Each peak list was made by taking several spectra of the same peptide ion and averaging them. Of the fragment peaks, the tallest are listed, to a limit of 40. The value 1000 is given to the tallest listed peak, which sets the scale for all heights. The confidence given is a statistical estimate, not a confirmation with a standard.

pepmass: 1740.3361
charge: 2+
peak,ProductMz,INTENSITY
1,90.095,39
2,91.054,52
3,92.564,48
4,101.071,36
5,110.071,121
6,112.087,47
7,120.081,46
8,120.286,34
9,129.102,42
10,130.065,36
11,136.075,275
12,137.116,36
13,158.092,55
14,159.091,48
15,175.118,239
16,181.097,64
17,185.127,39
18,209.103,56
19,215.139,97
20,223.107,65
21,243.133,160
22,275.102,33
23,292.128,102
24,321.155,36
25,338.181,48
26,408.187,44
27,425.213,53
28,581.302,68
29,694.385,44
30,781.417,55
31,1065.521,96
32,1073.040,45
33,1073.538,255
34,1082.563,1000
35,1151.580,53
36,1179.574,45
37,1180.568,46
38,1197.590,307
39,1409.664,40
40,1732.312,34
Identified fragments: {"175.12": "y(1)", "338.18": "y(2)", "425.21": "y(3)", "581.30": "y(5)", "694.39": "y(6)", "781.42": "y(7)", "1082.56": "y(10)", "1197.59": "y(11)", "1409.66": "y(13)", "1073.54": "y(20)^2+", "243.13": "b(2)", "158.09": "y(1)-NH3", "321.16": "y(2)-NH3", "408.19": "y(3)-NH3", "1179.57": "y(11)-H2O", "1180.57": "y(11)-NH3", "215.14": "a(2)", "209.10": "internal AH", "292.13": "internal YQ", "101.07": "Q immonium", "110.07": "H immonium", "112.09": "R-NH3 immonium", "136.08": "Y immonium", "159.09": "W immonium"}
Candidate: LEYQWTNNIGDAHTIGTRPDN[+0.9840]GMLSLGVSYR 0.90
Elemental formula: C151H231N43O50S | Bonds covered: 11 of 30 | Protein match: Outer membrane protein A (ompA, P0A910) | Residues: 160-190

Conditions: The sample was sourced from Escherichia coli. Method used for fragmentation: HCD.